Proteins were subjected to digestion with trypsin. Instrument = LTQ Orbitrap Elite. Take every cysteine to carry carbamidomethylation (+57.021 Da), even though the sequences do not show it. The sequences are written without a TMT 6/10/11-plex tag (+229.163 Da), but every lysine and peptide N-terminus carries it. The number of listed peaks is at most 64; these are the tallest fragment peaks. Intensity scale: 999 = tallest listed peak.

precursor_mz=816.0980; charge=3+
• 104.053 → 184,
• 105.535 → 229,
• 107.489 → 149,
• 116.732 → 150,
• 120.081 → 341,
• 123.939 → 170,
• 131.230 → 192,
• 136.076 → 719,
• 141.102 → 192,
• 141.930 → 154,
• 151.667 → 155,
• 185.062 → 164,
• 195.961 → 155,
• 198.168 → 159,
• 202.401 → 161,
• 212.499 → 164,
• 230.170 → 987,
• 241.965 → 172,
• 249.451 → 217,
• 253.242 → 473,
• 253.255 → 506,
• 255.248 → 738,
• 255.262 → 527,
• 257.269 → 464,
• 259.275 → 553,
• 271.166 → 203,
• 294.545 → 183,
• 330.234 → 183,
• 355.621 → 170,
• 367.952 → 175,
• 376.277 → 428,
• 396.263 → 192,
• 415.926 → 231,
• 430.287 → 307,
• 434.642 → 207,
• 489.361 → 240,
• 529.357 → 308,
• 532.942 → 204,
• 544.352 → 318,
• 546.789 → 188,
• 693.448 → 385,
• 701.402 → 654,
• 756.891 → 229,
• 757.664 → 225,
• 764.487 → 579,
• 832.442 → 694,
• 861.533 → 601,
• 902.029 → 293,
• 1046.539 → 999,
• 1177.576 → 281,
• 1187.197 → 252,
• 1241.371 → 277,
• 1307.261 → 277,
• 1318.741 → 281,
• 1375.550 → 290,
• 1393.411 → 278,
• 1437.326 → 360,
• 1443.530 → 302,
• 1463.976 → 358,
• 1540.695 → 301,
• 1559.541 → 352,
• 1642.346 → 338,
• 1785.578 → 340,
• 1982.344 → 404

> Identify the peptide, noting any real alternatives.
ISVN[Deamidated]GMVDMTSGYPAGFLK
Confidence: 95%

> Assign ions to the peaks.
y1	376.277
y2	489.361
y4	693.448
y5	764.487
y6	861.533
b2	430.287
b3	529.357
b5	701.402
b6	832.442
b8	1046.539
b9	1177.576
imm. M	104.053
imm. F	120.081
imm. Y	136.076
tag ion	230.170

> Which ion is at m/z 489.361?
You are looking at y2 at m/z 489.361, which corresponds to the last 2 residues (LK), charge 1+.